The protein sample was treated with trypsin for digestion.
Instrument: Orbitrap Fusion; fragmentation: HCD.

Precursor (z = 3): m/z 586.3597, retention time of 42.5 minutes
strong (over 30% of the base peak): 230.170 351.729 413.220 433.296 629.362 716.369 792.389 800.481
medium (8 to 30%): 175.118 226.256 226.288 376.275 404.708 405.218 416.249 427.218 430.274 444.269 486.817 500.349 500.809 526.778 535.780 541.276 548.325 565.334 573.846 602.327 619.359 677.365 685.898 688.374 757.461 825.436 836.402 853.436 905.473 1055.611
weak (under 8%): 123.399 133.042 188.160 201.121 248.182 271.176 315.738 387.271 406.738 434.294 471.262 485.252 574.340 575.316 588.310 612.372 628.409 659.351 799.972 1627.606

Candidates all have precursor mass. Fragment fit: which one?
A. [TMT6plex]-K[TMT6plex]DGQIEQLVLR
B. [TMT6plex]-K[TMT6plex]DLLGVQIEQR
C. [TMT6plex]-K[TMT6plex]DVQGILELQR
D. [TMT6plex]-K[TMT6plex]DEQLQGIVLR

A, peptide [TMT6plex]-K[TMT6plex]DGQIEQLVLR. b and y ions with a match: 12 for A, 3 for B, 3 for C and 8 for D.

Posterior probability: 99%
Ion assignments: 175.12 -> y1; 230.17 -> intact tag; 271.18 -> y2-NH3; 351.73 -> b2 2+; 387.27 -> y3; 444.27 -> b4 2+; 500.35 -> y4; 500.81 -> b5 2+; 565.33 -> b6 2+; 628.41 -> y5; 629.36 -> b7 2+; 685.90 -> b8 2+; 757.46 -> y6; 1055.61 -> y9